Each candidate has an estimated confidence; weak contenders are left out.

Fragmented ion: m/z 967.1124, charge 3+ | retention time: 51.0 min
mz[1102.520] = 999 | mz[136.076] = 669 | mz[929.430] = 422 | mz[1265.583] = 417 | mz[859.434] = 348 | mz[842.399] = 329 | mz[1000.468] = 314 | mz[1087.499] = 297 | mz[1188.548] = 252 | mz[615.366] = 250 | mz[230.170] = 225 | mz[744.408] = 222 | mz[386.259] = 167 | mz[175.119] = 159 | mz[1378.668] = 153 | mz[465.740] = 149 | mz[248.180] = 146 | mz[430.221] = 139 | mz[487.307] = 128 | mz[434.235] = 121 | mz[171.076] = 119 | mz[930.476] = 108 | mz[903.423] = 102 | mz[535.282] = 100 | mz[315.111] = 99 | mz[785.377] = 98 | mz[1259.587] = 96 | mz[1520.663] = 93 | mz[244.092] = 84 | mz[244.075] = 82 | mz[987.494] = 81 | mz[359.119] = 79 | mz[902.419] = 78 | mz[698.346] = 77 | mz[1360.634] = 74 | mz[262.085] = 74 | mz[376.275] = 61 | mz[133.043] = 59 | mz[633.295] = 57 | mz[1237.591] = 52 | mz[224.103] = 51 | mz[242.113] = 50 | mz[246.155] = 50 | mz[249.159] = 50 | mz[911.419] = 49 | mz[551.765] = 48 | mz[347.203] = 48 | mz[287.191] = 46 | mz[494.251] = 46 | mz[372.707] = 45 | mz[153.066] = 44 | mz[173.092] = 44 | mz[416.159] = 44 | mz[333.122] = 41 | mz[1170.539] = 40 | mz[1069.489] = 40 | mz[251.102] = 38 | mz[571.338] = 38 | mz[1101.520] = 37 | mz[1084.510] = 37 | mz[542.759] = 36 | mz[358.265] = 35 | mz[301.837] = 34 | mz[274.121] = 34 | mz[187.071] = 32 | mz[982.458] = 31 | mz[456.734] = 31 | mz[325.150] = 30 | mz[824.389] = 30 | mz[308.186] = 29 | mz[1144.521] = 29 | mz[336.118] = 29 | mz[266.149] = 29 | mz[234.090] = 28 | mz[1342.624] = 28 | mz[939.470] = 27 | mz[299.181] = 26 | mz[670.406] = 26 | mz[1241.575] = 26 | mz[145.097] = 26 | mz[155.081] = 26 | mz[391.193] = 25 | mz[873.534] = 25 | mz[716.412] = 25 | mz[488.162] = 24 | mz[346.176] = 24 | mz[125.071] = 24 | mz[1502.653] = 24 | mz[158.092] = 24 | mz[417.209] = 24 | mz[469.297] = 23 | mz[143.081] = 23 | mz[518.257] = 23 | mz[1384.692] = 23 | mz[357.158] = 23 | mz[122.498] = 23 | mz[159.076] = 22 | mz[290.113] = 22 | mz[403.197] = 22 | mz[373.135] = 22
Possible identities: not identified

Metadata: The sample was prepared from Haliotis discus hannai. The study asks why abalone movement behaviour differs between day and night. Cerebral ganglia of Haliotis discus hannai were collected at midnight (group D) and noon (group L) and compared by TMT quantitative proteomics; the labelled peptide mix was fractionated into 10 fractions, each run once. The digesting enzyme was trypsin. Tandem mass spectra were obtained on LTQ FT by means of HCD fragmentation.